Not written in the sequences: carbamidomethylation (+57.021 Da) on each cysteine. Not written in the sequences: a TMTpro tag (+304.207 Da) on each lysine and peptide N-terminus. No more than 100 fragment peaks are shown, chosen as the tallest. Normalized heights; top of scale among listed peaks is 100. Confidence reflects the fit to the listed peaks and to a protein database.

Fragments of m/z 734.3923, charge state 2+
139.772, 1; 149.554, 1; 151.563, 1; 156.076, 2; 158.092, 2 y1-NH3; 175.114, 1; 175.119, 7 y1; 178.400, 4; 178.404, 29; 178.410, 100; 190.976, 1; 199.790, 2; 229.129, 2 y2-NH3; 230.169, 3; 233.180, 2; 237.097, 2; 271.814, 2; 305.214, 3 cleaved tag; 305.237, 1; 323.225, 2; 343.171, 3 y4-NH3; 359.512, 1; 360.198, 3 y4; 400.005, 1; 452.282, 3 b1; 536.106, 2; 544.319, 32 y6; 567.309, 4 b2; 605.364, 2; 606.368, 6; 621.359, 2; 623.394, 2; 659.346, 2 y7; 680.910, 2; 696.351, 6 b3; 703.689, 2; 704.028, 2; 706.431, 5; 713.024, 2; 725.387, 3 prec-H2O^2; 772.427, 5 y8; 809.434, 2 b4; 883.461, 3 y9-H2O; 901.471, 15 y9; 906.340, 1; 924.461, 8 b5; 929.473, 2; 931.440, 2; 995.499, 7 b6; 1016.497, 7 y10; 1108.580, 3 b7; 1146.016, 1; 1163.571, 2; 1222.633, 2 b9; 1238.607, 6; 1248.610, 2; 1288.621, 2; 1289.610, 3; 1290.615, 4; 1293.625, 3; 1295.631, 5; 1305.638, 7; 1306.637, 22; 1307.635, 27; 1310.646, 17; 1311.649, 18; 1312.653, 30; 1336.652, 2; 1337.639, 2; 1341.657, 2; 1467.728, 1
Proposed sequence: FDEIDAIGGAR
Certainty: 99%
Also possible: none in contention
PTMs: only the fixed ones | Elemental formula: C58[13C]7H103N15[15N]2O21 | Precursor error: +0.7 ppm | Explained intensity: 26% | Bond coverage: 9 of 10 | Measured neutral mass: 1466.770 Da | Order not shown by the fragments: none

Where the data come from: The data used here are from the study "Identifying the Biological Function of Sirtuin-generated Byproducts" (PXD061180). Sample from Homo sapiens. Experimental condition: strain: HCT116; material: cell lysate; extract: soluble fraction after 48-58 °C heat gradient; multiplexed treatments: water control, O-acetyl-ADP-ribose, ADP-ribose, nicotinamide, NAD, AMP (1 mM each). Digestion enzyme: trypsin. Acquisition: HCD on Orbitrap Fusion Lumos.